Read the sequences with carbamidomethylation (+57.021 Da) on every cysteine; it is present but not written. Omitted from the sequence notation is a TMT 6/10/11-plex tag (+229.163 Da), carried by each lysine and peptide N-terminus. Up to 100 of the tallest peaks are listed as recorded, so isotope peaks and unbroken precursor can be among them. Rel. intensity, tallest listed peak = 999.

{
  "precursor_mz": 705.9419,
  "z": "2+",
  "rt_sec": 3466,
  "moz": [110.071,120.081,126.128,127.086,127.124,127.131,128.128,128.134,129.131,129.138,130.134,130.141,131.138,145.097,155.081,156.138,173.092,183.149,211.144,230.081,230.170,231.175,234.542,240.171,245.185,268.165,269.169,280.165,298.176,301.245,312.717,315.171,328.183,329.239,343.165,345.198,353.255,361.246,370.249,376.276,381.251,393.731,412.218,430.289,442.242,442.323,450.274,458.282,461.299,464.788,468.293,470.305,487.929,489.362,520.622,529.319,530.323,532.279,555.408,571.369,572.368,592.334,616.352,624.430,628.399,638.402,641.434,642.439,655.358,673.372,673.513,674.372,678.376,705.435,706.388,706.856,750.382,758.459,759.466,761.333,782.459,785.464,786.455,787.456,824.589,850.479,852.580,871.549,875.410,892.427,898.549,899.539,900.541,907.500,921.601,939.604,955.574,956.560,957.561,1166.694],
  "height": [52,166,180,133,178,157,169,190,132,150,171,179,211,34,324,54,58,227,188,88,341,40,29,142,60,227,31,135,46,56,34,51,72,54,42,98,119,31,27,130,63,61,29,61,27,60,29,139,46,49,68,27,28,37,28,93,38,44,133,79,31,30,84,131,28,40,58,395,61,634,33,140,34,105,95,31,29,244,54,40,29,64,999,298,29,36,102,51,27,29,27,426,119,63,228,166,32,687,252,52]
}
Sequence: DIASGLIGPLII
Confidence: 0.95
Backbone bonds with an ion: 9 of 11; Observed mass: 1409.869 Da; Cleavage: one end was not made by the enzyme; Residues whose order the peaks leave open: P9-L10
Peak labels: y(2)+ at 245.185; b(1)+ at 345.198; b(2)+ at 458.282; b(3)+ at 529.319; b(4)+ at 616.352; b(5)+ at 673.372; b(6)+ at 786.455; b(7)+ at 899.539; b(8)+ at 956.560; b(10)+ at 1166.694; b(5)-H2O+ at 655.358; a(2)+ at 430.289; a(6)+ at 758.459; a(7)+ at 871.549; int. IGP at 268.165; int. LIGP at 381.251; whole tag at 230.170; reporter at 126.128; reporter at 127.124; reporter at 127.131; reporter at 128.128; reporter at 128.134; reporter at 129.131; reporter at 129.138; reporter at 130.134; reporter at 130.141; reporter at 131.138; whole tag isotope at 231.175; int. IGP isotope at 269.169; b(3)+ isotope at 530.323; b(5)+ isotope at 674.372; a(6)+ isotope at 759.466; b(6)+ isotope at 787.456; b(7)+ isotope at 900.541; b(8)+ isotope at 957.561

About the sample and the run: Source organism: Homo sapiens. Sample details: material: vitreous humor. Proteins were proteolysed with trypsin. Spectra were recorded on Orbitrap Exploris 480 using HCD fragmentation.